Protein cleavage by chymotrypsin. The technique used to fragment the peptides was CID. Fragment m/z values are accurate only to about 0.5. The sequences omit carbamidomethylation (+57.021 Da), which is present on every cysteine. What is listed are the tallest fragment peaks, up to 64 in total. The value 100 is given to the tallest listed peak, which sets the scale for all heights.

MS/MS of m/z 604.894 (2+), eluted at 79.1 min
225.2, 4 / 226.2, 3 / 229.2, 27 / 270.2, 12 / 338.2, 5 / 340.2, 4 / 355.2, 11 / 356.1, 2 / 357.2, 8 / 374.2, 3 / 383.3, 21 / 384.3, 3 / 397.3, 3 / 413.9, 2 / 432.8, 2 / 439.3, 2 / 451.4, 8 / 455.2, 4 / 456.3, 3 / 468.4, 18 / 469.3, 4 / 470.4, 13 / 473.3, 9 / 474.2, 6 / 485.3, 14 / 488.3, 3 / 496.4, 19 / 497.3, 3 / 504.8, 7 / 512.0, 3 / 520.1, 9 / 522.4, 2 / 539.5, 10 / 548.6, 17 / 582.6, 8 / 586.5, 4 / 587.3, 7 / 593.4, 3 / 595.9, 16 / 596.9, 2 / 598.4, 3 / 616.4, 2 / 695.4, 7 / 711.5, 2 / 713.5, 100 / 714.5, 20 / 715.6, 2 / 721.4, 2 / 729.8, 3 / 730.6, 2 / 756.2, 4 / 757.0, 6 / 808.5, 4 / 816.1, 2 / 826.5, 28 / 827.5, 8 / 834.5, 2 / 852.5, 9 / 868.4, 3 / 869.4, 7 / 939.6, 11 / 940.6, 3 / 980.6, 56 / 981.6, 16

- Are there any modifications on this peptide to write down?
  No, none.

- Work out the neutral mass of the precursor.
  1207.773 Da. Working: subtract the proton mass 1.00728 from the m/z, then multiply by 2.

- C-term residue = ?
  Leucine or isoleucine, L/I.

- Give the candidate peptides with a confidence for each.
  #1 LGVLLPKMKPL (0.99)

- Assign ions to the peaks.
  - y2, 229.2
- b3, 270.2
- y3-NH3, 340.2
- a4, 355.2
- y3, 357.2
- b4, 383.3
- b4+i, 384.3
- a5, 468.4
- y8^2 or y4-H2O, 470.4
- y4, 488.3
- b5, 496.4
- b5+i, 497.3
- y9^2, 520.1
- y10^2, 548.6
- b6, 593.4
- precursor-H2O^2, 595.9
- y5-H2O, 598.4
- y5, 616.4
- y6-H2O, 695.4
- y6, 713.5
- y6+i, 714.5
- b7, 721.4
- y7-H2O, 808.5
- y7, 826.5
- y7+i, 827.5
- b8-H2O, 834.5
- b8, 852.5
- y8, 939.6
- y8+i, 940.6
- b9, 980.6
- b9+i, 981.6

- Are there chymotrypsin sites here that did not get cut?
  The count is 2, after L1 and L4.